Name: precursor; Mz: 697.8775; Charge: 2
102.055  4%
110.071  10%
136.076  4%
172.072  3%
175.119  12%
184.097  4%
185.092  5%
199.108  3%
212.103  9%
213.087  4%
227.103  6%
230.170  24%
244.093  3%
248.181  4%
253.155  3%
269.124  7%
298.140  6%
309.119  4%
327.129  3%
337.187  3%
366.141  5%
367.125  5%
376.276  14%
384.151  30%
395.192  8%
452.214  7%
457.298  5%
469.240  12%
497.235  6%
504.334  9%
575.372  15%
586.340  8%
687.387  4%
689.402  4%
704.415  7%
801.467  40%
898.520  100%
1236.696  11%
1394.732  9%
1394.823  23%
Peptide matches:
  DPNGLPPEAQK[TMT6plex] 99%
Chemical formula: C58[13C]4H100N15[15N]O20 | Precursor mass error: +0.0 ppm | Matched intensity: 75% | From protein: Retinol-binding protein 4 (RBP4, P02753) | Observed mass: 1393.740 Da | Residues whose order the peaks leave open: D1-P2
Annotated peaks: imm(E) (102.06) | int NG (172.07) | a2 (185.09) | int PE-CO (199.11) | int PN (212.10) | b2 (213.09) | int PE (227.10) | intact tag (230.17) | int PNG (269.12) | int PEA (298.14) | b3-H2O (309.12) | b3 (327.13) | b4-H2O (366.14) | b4-NH3 (367.13) | y1 (376.28) | b4 (384.15) | int PPEA (395.19) | a5 (469.24) | b5 (497.24) | y2 (504.33) | y3 (575.37) | y4-NH3 (687.39) | y4 (704.42) | y5 (801.47) | y6 (898.52)

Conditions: Organism: Homo sapiens. The proteins had been digested by trypsin. The peptides were measured on Q Exactive HF-X. These are deconvoluted peaks, so an ion of higher charge, the precursor included, can appear at its 1+ m/z.